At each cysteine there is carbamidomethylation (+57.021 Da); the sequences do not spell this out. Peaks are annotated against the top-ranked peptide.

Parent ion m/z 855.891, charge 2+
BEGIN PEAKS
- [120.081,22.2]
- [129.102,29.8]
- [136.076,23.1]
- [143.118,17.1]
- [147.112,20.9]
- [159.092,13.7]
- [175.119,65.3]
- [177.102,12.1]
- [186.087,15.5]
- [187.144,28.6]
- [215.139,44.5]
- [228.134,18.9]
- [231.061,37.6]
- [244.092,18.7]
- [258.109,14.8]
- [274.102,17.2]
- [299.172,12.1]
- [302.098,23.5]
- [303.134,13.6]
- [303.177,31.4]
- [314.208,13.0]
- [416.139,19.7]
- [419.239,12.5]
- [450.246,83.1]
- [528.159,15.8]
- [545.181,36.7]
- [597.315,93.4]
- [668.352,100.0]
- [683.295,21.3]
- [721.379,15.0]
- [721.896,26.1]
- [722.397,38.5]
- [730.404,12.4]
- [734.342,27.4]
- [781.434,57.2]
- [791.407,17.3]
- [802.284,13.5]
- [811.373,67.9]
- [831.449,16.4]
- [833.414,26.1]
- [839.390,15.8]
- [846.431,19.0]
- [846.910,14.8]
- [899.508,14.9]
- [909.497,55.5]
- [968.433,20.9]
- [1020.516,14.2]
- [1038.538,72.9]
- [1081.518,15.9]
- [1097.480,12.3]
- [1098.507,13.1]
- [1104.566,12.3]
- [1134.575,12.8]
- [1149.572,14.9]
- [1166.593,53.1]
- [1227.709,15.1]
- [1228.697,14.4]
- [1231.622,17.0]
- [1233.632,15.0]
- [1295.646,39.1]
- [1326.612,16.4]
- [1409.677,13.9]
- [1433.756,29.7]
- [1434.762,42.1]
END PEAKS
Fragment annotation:
- 120.081: immonium F
- 175.119: y1
- 186.087: int AN
- 231.061: b2
- 244.092: int NE
- 258.109: int EQ
- 274.102: a3
- 302.098: b3
- 303.177: y2
- 416.139: b4
- 450.246: y3
- 528.159: b5-NH3
- 545.181: b5
- 597.315: y4
- 668.352: y5
- 781.434: y6
- 802.284: b7
- 909.497: y7
- 1020.516: y8-H2O
- 1038.538: y8
- 1149.572: y9-NH3
- 1166.593: y9
- 1295.646: y10
- 1409.677: y11
Putative peptide: DDANEQEQLAFFQR (confidence 0.99)
PTMs: none; Formula: C73H107N21O27; Share of listed intensity explained: 53%; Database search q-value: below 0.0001; Residues whose order the peaks leave open: none

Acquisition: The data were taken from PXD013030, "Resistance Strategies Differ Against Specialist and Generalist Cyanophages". Conditions of this sample: organism: Synechococcus; treatment: cyanophage infection. Proteolytic enzyme: trypsin. MS2 spectra: HCD, acquired on Q Exactive.